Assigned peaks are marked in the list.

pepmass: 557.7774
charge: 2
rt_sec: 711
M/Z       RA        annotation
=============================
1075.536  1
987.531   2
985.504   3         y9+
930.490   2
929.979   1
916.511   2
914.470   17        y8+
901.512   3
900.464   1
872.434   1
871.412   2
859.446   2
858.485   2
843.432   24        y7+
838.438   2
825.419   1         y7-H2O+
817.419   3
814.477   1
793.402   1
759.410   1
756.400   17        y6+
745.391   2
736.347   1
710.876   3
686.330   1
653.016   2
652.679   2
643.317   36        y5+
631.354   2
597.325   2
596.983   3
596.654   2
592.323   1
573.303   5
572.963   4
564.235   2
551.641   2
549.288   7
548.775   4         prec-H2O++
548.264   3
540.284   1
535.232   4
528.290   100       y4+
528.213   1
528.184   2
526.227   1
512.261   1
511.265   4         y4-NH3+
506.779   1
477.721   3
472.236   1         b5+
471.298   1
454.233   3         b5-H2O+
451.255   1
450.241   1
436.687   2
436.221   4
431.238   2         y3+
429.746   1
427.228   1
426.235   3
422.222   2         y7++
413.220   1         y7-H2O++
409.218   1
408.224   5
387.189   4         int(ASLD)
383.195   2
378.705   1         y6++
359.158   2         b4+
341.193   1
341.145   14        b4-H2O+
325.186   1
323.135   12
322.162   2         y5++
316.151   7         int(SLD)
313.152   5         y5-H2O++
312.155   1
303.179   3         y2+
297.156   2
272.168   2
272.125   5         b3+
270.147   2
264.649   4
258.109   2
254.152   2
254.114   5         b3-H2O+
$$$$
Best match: EAASLDPQQR 0.99
Residues whose order the peaks leave open: Q9-R10

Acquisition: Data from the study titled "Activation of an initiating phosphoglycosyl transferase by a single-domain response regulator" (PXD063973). This one is from Myxococcus xanthus DK 1622. Cleavage enzyme: trypsin. Spectra from Orbitrap Exploris 480, fragmentation method HCD.